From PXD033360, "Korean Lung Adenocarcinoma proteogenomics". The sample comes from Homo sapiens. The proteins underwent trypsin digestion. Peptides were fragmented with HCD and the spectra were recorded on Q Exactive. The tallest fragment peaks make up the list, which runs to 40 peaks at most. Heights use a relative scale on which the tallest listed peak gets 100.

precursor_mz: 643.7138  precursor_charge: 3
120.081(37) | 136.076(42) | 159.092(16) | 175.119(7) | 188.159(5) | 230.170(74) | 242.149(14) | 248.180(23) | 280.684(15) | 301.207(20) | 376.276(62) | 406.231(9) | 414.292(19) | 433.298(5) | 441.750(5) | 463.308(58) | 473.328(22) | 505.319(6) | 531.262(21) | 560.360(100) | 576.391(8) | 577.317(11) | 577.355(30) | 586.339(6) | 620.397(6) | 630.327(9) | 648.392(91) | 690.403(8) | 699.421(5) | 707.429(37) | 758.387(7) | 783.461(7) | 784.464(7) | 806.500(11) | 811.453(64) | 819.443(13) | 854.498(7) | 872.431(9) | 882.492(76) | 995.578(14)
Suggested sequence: [+229.1629]-AIYAYALQVFPSK[+229.1629]
Posterior probability: 0.99
PTMs: a TMT 6/10/11-plex tag on the N-terminus and a TMT 6/10/11-plex tag on K13 | Formula: C88[13C]8H147N17[15N]2O22 | Calculated mass: 1928.1177 Da | Precursor mass error: +1.0 ppm | Cleavages seen: 12 of 12 | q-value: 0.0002 | Protein's organism: Homo sapiens | Measured neutral mass: 1928.120 Da
Peak annotations:
376.276 y1
463.308 y2
560.360 y3
280.684 y3^2
707.429 y4
806.500 y5
301.207 b1
414.292 b2
577.355 b3
648.392 b4
811.453 b5
882.492 b6
995.578 b7
690.403 y4-NH3
620.397 a4
783.461 a5
854.498 a6
242.149 internal LQ
120.081 immonium F
136.076 immonium Y
230.170 cleaved tag
784.464 a5 isotope
Probably co-isolated: [+229.1629]-DADVQNFVSFISK[+229.1629] [z=3] - b3 531.262, y3 576.391, b4 630.327, b5 758.387, b6 872.431